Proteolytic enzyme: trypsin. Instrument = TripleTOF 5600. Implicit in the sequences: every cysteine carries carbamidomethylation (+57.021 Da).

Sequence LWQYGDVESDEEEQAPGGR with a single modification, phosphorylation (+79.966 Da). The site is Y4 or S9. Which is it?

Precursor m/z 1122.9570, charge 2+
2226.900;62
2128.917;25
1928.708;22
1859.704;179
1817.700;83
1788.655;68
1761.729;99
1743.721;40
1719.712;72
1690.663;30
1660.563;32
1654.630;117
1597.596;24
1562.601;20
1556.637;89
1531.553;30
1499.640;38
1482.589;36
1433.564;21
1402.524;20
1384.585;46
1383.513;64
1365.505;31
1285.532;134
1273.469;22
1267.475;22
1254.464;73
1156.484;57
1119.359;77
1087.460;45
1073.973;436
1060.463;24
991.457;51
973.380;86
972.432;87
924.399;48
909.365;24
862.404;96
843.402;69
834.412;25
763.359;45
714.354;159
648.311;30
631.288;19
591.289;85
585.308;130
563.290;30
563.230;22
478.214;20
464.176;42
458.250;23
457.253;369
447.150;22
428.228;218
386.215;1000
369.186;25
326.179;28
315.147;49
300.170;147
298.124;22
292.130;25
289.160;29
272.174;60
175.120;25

Localized to S9: LWQYGDVES[Phospho]DEEEQAPGGR. It is S9, and not Y4, that fits b4 at 591.289, b7 at 862.404 and y15 at 1654.630.

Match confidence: 99%
Fragment assignments: 175.120 (y1), 289.160 (y3), 386.215 (y4), 457.253 (y5), 585.308 (y6), 714.354 (y7), 843.402 (y8), 972.432 (y9), 1087.460 (y10), 1254.464 (y11), 1383.513 (y12), 1482.589 (y13), 1597.596 (y14), 1654.630 (y15), 1817.700 (y16), 973.380 (y17(2+)), 300.170 (b2), 428.228 (b3), 591.289 (b4), 648.311 (b5), 862.404 (b7), 991.457 (b8), 1273.469 (b10), 1402.524 (b11), 1531.553 (b12), 1788.655 (b14), 1859.704 (b15), 369.186 (y4-NH3), 478.214 (y9-NH3(2+)), 1156.484 (y11-H3PO4), 1285.532 (y12-H3PO4), 1365.505 (y12-H2O), 1384.585 (y13-H3PO4), 1499.640 (y14-H3PO4), 1556.637 (y15-H3PO4), 1719.712 (y16-H3PO4), 1928.708 (y17-NH3), 924.399 (y17-H3PO4(2+)), 631.288 (b5-NH3), 1060.463 (b9-H3PO4), 1433.564 (b12-H3PO4), 1562.601 (b13-H3PO4), 1690.663 (b14-H3PO4), 1761.729 (b15-H3PO4), 272.174 (a2), 834.412 (a7), 1073.973 (parent-H3PO4(2+)), 292.130 (internal QY), 315.147 (internal WQ), 464.176 (internal QYGD)